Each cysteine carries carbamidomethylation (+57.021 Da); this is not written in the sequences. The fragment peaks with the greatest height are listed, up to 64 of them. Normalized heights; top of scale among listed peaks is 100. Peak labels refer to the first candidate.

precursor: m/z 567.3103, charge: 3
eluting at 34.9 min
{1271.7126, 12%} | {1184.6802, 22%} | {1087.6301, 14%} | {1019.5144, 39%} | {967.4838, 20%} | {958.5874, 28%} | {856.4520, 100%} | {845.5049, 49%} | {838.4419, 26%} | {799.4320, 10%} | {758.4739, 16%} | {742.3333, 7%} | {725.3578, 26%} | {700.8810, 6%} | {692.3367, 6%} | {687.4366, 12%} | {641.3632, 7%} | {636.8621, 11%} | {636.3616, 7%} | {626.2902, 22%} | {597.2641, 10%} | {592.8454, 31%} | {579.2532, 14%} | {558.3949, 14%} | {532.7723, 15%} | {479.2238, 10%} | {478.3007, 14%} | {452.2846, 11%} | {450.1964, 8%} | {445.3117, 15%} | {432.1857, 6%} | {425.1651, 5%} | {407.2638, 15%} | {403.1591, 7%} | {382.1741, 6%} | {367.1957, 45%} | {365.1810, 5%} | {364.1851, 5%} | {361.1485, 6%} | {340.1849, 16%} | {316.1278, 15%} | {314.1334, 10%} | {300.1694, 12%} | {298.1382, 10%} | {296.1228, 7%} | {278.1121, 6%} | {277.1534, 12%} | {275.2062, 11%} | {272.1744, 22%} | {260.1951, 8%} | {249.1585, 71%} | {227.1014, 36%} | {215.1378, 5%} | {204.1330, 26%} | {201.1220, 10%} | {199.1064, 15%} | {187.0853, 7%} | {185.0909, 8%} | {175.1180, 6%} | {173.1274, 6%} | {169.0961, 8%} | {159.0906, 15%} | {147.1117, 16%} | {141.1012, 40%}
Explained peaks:
* 147.1117 = y1+
* 275.2062 = y2+
* 445.3117 = y4+
* 558.3949 = y5+
* 687.4366 = y6+
* 758.4739 = y7+
* 845.5049 = y8+
* 958.5874 = y9+
* 1087.6301 = y10+
* 1184.6802 = y11+
* 592.8454 = y11++
* 1271.7126 = y12+
* 636.3616 = y12++
* 700.8810 = y13++
* 300.1694 = b2+
* 742.3333 = b6+
* 272.1744 = a2+
* 296.1228 = internal ESP-H2O
* 314.1334 = internal ESP
* 340.1849 = internal PEL
* 403.1591 = internal WES
* 159.0906 = imm. W
* 636.8621 = y12++ iso1
Proposed sequence: IWESPELSAELGLKK
Confidence in the match: near certain, 99%
Monoisotopic mass: 1698.9192 Da
Mass error: -6.0 ppm
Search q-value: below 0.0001
Protein match: 3-ketoacyl-CoA thiolase (Fjoh_3321, A5FEN3)
Neutral mass: 1698.909 Da
Stretches of unproven order: I1-W2, G12-L13

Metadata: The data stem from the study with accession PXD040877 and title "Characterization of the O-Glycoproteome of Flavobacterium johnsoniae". This one is from Flavobacterium johnsoniae UW101. Conditions of this sample: strain: UW101; material: soluble fraction; extract: SDS-PAGE gel bands, trypsin digest. Digestion enzyme: trypsin. Mass spectrometer: Orbitrap Fusion Lumos.